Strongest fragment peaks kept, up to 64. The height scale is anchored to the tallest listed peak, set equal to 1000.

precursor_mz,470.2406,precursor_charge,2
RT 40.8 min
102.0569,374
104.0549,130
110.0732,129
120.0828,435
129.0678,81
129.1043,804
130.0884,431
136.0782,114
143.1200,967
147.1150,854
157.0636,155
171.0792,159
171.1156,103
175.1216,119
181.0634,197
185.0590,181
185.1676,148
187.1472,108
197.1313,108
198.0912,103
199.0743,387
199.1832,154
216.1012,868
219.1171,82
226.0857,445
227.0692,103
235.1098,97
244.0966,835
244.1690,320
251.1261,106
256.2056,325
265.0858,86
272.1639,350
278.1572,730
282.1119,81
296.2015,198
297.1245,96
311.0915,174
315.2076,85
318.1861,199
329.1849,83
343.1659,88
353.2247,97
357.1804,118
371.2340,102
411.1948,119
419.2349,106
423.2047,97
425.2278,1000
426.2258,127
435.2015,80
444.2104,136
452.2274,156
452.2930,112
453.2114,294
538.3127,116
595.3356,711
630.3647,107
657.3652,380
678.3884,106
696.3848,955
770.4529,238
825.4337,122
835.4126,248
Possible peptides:
* NETGIFMK (very strong, 99%)
Mods: none
Share of listed intensity explained: 62%
Backbone bonds with an ion: 7 of 7
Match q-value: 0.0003
Protein match: Uncharacterized protein (CNY62_02905, A0A291BW23)
Position in protein: 910-917
Identified fragments:
102.0569,374 "imm(E)"
104.0549,130 "imm(M)"
110.0732,129 "n/a"
120.0828,435 "imm(F)"
129.0678,81 "n/a"
129.1043,804 "y1-H2O"
130.0884,431 "y1-NH3"
136.0782,114 "n/a"
143.1200,967 "internal GI-CO"
147.1150,854 "y1"
157.0636,155 "n/a"
171.0792,159 "n/a"
171.1156,103 "internal GI"
175.1216,119 "n/a"
181.0634,197 "n/a"
185.0590,181 "n/a"
185.1676,148 "n/a"
187.1472,108 "n/a"
197.1313,108 "n/a"
198.0912,103 "n/a"
199.0743,387 "n/a"
199.1832,154 "n/a"
216.1012,868 "a2"
219.1171,82 "n/a"
226.0857,445 "b2-H2O"
227.0692,103 "b2-NH3"
235.1098,97 "n/a"
244.0966,835 "b2"
244.1690,320 "n/a"
251.1261,106 "n/a"
256.2056,325 "n/a"
265.0858,86 "n/a"
272.1639,350 "internal TGI"
278.1572,730 "y2"
282.1119,81 "n/a"
296.2015,198 "n/a"
297.1245,96 "n/a"
311.0915,174 "n/a"
315.2076,85 "n/a"
318.1861,199 "internal GIF"
329.1849,83 "n/a"
343.1659,88 "n/a"
353.2247,97 "n/a"
357.1804,118 "n/a"
371.2340,102 "n/a"
411.1948,119 "n/a"
419.2349,106 "internal TGIF"
423.2047,97 "n/a"
425.2278,1000 "y3"
426.2258,127 "n/a"
435.2015,80 "n/a"
444.2104,136 "n/a"
452.2274,156 "n/a"
452.2930,112 "n/a"
453.2114,294 "n/a"
538.3127,116 "y4"
595.3356,711 "y5"
630.3647,107 "n/a"
657.3652,380 "n/a"
678.3884,106 "n/a"
696.3848,955 "y6"
770.4529,238 "n/a"
825.4337,122 "y7"
835.4126,248 "n/a"

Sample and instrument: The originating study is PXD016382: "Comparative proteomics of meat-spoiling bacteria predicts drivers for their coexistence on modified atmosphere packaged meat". Sample conditions: material: bacterial cells; medium: meat simulation medium; time: exponential growth phase. Proteins were subjected to digestion with trypsin. Data were collected with HCD fragmentation on Q Exactive HF-X.